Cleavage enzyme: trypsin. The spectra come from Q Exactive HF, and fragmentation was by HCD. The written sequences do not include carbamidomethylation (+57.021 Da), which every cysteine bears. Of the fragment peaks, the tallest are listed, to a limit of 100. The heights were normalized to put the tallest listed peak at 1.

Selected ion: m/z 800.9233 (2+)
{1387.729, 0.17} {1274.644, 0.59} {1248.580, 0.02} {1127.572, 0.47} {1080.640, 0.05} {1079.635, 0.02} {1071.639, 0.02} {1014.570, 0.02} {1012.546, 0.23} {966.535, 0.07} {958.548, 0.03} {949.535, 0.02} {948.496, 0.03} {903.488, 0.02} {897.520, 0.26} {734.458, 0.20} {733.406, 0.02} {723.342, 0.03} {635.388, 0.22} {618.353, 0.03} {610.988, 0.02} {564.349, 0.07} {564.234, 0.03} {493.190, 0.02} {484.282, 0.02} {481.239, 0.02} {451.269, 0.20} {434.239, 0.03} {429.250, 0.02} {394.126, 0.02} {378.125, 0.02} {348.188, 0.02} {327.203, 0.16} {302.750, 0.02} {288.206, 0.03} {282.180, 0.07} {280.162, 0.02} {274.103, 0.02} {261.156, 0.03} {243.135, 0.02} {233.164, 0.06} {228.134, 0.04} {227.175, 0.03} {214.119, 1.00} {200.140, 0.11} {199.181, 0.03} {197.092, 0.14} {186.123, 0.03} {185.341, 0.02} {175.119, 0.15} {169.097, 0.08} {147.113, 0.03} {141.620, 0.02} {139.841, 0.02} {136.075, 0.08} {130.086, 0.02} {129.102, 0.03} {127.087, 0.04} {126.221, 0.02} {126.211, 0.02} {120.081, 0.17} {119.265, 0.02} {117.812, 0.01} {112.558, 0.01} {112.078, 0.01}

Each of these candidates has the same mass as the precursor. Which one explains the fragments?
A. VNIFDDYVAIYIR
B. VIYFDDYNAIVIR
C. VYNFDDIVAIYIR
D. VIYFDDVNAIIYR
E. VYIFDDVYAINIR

A, i.e. VNIFDDYVAIYIR.

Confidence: high, 99%
Assignments: 120.081 = imm. F | 136.075 = imm. Y | 175.119 = y1 | 186.123 = a2 | 197.092 = b2-NH3 | 200.140 = int. NI-CO | 214.119 = b2 | 228.134 = int. NI | 288.206 = y2 | 327.203 = b3 | 394.126 = int. DDY | 434.239 = y3-NH3 | 451.269 = y3 | 493.190 = int. DDYV | 564.349 = y4 | 635.388 = y5 | 734.458 = y6 | 897.520 = y7 | 1012.546 = y8 | 1127.572 = y9 | 1274.644 = y10 | 1387.729 = y11